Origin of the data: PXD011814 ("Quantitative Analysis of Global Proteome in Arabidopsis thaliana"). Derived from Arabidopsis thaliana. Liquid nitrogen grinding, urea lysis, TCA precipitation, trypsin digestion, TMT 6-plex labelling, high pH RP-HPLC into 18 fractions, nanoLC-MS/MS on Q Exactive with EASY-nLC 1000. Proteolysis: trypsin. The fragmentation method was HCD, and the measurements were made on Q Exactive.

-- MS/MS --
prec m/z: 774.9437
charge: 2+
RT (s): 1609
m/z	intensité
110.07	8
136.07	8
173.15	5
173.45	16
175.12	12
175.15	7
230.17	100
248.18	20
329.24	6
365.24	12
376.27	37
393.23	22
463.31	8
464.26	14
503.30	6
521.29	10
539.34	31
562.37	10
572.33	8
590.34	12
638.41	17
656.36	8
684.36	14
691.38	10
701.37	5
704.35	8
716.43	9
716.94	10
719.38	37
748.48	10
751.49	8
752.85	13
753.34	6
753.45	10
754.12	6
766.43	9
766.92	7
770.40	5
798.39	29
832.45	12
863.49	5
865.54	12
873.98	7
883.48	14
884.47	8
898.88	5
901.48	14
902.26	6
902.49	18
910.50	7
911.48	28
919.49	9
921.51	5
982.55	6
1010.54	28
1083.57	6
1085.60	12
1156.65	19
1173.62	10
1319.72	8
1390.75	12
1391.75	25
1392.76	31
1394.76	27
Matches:
- (+229.16)-YAGYNLVYK(+229.16) (confidence 99%)
Modified residues: a TMT 6/10/11-plex tag on the N-terminus and a TMT 6/10/11-plex tag on K9; Molecular formula: C69[13C]8H115N13[15N]2O18; Calculated monoisotopic mass: 1547.8754 Da; Precursor error: -1.6 ppm; Intensity explained: 50%; Cleavages seen: 8 of 8; Observed mass: 1547.873 Da; Residues the ladder does not order: none
Annotation:
m/z 376.27: y1
m/z 539.34: y2
m/z 638.41: y3
m/z 751.49: y4
m/z 865.54: y5
m/z 1085.60: y7
m/z 1156.65: y8
m/z 393.23: b1
m/z 464.26: b2
m/z 521.29: b3
m/z 684.36: b4
m/z 798.39: b5
m/z 911.48: b6
m/z 1010.54: b7
m/z 1173.62: b8
m/z 365.24: a1
m/z 656.36: a4
m/z 770.40: a5
m/z 883.48: a6
m/z 982.55: a7
m/z 766.43: precursor-NH3(2+)
m/z 136.07: imm. Y
m/z 230.17: whole tag